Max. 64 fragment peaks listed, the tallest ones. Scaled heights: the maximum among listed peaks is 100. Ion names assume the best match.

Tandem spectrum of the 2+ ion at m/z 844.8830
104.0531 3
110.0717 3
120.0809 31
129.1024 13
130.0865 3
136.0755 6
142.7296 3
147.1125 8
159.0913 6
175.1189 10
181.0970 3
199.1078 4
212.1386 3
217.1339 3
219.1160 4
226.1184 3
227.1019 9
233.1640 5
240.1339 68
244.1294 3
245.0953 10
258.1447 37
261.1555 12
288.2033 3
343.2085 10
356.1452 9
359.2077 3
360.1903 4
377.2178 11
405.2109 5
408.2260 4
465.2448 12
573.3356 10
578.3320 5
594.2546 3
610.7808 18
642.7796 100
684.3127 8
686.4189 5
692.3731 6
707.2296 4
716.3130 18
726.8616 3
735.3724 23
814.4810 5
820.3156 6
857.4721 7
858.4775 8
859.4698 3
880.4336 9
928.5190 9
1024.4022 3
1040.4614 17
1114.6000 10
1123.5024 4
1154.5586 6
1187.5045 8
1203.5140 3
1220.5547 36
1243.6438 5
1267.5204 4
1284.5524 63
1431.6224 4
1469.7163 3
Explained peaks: imm(M) (104.0531) | imm(F) (120.0809) | y1-H2O+ (129.1024) | y1-NH3+ (130.0865) | y1+ (147.1125) | b3-H2O+ (240.1339) | y2-NH3+ (244.1294) | internal PM(ox) (245.0953) | b3+ (258.1447) | y2+ (261.1555) | a4+ (377.2178) | b4+ (405.2109) | y3+ (408.2260) | y4+ (465.2448) | y5+ (578.3320) | y10++ (594.2546) | y11-CH4SO++ (610.7808) | y11++ (642.7796) | y12-CH4SO++ (684.3127) | y6+ (692.3731) | internal PM(ox)C(cam)GMN (707.2296) | y12++ (716.3130) | y8+ (880.4336) | y9+ (1040.4614) | y10-CH4SO+ (1123.5024) | y10+ (1187.5045) | y11-CH4SO+ (1220.5547) | y11-NH3+ (1267.5204) | y11+ (1284.5524) | y12+ (1431.6224)
First choice: GSLFPM(ox)C(cam)GMNLGFNK [firm]
Modified residues: oxidation on M6 and carbamidomethylation on C7
Mass error: -0.4 ppm
Backbone bonds with an ion: 11 of 14
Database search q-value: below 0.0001
Order not shown by the fragments: G1-L3, G8-M9

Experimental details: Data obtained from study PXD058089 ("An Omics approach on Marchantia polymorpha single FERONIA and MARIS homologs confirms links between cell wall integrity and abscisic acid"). This sample is of Marchantia polymorpha origin. Sample conditions: run type: fraction series; material: thallus with rhizoids; pooled conditions: Tak-1, Tak-2, Mpfer-1, Mpmri-1; extract: strong cation exchange fractionation; fraction: SCX fraction 8. Digestion: trypsin. Measured on Q Exactive Plus (HCD).